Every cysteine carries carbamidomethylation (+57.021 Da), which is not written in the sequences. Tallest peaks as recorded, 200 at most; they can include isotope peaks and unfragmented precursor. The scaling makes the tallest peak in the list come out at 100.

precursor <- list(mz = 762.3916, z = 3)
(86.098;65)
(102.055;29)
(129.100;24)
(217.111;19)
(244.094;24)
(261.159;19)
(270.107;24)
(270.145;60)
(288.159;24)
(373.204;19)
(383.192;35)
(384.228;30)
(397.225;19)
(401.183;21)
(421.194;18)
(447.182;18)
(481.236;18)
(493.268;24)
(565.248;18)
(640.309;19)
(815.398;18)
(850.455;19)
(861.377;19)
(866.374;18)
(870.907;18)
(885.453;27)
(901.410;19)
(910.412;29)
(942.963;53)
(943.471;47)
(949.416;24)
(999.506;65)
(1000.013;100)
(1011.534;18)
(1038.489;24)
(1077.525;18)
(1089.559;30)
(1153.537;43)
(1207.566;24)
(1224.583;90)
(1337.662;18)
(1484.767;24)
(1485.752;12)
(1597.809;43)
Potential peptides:
- SSILDATIFLADKNDFAAMNK | 99%
Calculated mass: 2284.1409 Da; Cleavages seen: 10 of 20; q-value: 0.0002; Source protein: RutC family protein YoaB (yoaB, P0AEB7); Residues: 58-78; Taxon: Escherichia coli; Observed mass: 2284.153 Da
Marked peaks:
86.098: immonium L/I
261.159: y2
270.145: b3-H2O
288.159: b3
421.194: internal-FAAM
885.453: y16^2
910.412: y8
942.963: y17^2
943.471: y17^2 M+1
999.506: y18^2
1000.013: y18^2 M+1
1038.489: y9
1153.537: y10
1207.566: y11-NH3
1224.583: y11
1337.662: y12
1597.809: y14

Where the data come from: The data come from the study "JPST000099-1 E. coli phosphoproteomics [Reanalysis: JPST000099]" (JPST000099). This one is from Escherichia coli. Protease used: trypsin. The spectra were recorded on TripleTOF 5600.